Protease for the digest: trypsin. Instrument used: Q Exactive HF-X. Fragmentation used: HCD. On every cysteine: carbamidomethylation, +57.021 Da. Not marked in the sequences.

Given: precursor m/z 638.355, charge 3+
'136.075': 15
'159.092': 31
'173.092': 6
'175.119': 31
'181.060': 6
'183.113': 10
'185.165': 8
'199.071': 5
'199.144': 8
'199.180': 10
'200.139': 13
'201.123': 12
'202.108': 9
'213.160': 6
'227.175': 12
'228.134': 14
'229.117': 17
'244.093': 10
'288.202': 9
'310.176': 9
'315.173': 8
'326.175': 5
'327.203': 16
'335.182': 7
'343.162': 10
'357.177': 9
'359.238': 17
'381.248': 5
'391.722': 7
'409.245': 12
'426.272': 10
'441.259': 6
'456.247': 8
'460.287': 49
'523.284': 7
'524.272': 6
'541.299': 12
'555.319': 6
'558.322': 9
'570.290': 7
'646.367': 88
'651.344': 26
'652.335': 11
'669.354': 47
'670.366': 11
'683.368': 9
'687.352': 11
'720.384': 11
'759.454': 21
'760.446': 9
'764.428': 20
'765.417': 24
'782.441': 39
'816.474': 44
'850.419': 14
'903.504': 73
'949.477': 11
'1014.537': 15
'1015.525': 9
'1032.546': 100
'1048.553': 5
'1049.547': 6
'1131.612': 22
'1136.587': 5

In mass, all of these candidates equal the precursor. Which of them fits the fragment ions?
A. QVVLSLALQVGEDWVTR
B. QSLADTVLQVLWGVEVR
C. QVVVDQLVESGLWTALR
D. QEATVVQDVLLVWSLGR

Option C.

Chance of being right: 0.99
Marked peaks:
* 1032.55 = y9
* 646.37 = y5
* 903.50 = y8
* 460.29 = y4
* 669.35 = b6
* 816.47 = y7
* 782.44 = b7
* 159.09 = immonium W
* 175.12 = y1
* 651.34 = b6-18
* 765.42 = b7-17
* 1131.61 = y10
* 759.45 = y6
* 764.43 = b7-18
* 359.24 = y3
* 229.12 = VE internal
* 327.20 = b3
* 1014.54 = y9-18
* 228.13 = b2
* 200.14 = a2
* 409.25 = b4-17
* 541.30 = b5
* 201.12 = VE-28 internal
* 652.34 = b6-17
* 244.09 = DQ internal
* 426.27 = b4
* 343.16 = VDQ internal
* 357.18 = DQL internal
* 288.20 = y2
* 310.18 = b3-17
* 1015.53 = y9-17
* 185.17 = LV-28 internal
* 315.17 = y5-17(2+)
* 456.25 = VDQL internal
* 199.14 = VV internal
* 523.28 = b5-18
* 173.09 = TA internal
* 524.27 = b5-17
* 213.16 = LV internal
* 1136.59 = b11-18